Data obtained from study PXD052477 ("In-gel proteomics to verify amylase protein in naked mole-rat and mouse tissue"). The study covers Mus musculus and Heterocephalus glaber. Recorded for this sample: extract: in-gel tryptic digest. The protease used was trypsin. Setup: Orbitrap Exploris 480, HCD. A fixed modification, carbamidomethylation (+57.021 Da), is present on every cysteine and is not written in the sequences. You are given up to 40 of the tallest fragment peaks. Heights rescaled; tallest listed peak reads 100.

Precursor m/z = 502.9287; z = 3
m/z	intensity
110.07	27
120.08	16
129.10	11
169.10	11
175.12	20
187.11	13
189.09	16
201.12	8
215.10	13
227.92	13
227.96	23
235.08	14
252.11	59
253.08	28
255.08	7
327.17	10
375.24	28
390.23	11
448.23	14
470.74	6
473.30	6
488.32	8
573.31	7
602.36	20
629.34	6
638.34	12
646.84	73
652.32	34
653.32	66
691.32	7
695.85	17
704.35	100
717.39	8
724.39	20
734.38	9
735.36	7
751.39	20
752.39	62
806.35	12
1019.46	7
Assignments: 175.12 -> y1 +R | 375.24 -> y3 +TV | 488.32 -> y4 +I | 602.36 -> y5 +N | 717.39 -> y6 +D | 573.31 -> y10^2 | 646.84 -> y11^2 +F | 704.35 -> y12^2 +D | 215.10 -> b2 +VD | 1019.46 -> b9 | 695.85 -> y12-17^2 | 187.11 -> a2 | 201.12 -> int(TV) | 120.08 -> Imm-F
Call: VDFNRGTDNITVR, probability 0.99
Formula: C63H103N21O22; Calculated monoisotopic mass: 1505.7587 Da; Precursor mass error: +3.7 ppm; Share of listed intensity explained: 40%; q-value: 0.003; Order not fixed by the main ion series: N4-T7, T11-V12